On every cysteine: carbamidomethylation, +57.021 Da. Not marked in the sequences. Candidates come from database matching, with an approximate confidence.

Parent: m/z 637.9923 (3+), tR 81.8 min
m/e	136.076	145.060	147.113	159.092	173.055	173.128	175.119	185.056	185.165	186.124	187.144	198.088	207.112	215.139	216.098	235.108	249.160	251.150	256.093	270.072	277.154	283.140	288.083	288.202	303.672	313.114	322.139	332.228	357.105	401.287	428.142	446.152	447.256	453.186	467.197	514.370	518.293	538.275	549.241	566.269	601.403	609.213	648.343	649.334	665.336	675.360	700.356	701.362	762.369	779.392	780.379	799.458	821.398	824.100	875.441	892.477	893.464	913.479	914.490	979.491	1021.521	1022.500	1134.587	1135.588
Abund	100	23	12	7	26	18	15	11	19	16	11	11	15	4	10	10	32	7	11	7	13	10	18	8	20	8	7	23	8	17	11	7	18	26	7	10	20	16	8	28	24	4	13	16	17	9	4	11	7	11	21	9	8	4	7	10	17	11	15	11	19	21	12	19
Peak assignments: 566.269: b(4), 453.186: b(3), 601.403: y(5), 665.336: y(12)-NH3²⁺, 401.287: y(3), 538.275: a(4), 175.119: y(1), 914.490: y(8)-CH4SO, 514.370: y(4), 821.398: b(7), 288.202: y(2), 159.092: immonium W
Best candidate: WEHIPTGIDDM[+15.9949]SIILR
Match confidence: 99%
Molecular formula: C85H134N22O26S
Error: -0.5 ppm
Intensity explained: 20%
Protein: Aspartokinase (IGS65_000050, A0AAX1K2Q1)
Protein's organism: Streptococcus mutans

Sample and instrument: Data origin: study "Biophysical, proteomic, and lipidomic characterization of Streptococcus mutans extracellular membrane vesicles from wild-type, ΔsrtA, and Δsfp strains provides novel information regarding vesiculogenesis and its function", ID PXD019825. The sample was prepared from Streptococcus mutans serotype C. The proteins had been digested by trypsin. Data were collected on Q Exactive HF.